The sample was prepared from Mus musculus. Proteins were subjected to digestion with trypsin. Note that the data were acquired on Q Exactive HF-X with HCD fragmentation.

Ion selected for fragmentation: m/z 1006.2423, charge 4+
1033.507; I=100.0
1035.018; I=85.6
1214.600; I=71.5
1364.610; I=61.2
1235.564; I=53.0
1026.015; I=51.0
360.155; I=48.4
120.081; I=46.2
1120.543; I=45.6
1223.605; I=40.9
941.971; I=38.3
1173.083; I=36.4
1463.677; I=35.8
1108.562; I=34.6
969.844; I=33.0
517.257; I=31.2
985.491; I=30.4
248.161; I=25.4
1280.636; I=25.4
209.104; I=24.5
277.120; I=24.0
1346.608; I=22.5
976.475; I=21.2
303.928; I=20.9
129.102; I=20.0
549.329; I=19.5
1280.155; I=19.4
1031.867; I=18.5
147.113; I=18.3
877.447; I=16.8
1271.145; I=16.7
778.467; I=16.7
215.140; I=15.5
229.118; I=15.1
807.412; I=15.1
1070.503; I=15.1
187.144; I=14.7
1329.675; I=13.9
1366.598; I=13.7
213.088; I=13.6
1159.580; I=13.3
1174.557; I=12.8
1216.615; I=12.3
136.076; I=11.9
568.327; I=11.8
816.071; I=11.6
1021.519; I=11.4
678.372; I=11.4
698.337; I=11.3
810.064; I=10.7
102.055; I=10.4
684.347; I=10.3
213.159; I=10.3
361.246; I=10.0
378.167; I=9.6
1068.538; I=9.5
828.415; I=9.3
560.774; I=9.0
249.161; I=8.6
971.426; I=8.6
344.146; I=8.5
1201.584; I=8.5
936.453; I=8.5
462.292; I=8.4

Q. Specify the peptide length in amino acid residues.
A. The peptide has 36 residues.

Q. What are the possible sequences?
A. AHFNLDESGVLSLDRVESVFETLVEDSPEEESTLTK
Confidence in the match: 99%
Lower-ranked matches: -

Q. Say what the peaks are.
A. {"147.113": "y1", "248.161": "y2", "361.246": "y3", "462.292": "y4", "549.329": "y5", "678.372": "y6", "807.412": "y7", "936.453": "y8", "1033.507": "y9", "517.257": "y9 2+", "1120.543": "y10", "560.774": "y10 2+", "1235.564": "y11", "1364.610": "y12", "1463.677": "y13", "209.104": "b2", "698.337": "b6", "971.426": "b9", "1070.503": "b10", "877.447": "b16 2+", "941.971": "b17 2+", "985.491": "b18 2+", "1035.018": "b19 2+", "1108.562": "b20 2+", "1173.083": "b21 2+", "1223.605": "b22 2+", "816.071": "b22 3+", "1280.155": "b23 2+", "1329.675": "b24 2+", "129.102": "y1-H2O", "1346.608": "y12-H2O", "976.475": "b18-H2O 2+", "1026.015": "b19-H2O 2+", "1214.600": "b22-H2O 2+", "1271.145": "b23-H2O 2+", "187.144": "int. TL-CO", "213.159": "int. VL", "215.140": "int. TL", "229.118": "int. LD", "277.120": "int. FE", "344.146": "int. VED", "360.155": "int. FET-H2O", "378.167": "int. FET", "102.055": "imm E", "120.081": "imm F"}

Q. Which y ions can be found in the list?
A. y1, y2, y3, y4, y5, y6, y7, y8, y9, y10, y11, y12 and y13.

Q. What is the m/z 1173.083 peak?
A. You are looking at b21 2+ at m/z 1173.083, which corresponds to the first 21 residues (AHFNLDESGVLSLDRVESVFE), charge 2+.

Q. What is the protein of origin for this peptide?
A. Hypoxia up-regulated protein 1 (Hyou1, Q9JKR6), residues 541 to 576.

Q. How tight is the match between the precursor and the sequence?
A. The deviation from the calculated m/z of 1006.2405 is +1.8 ppm.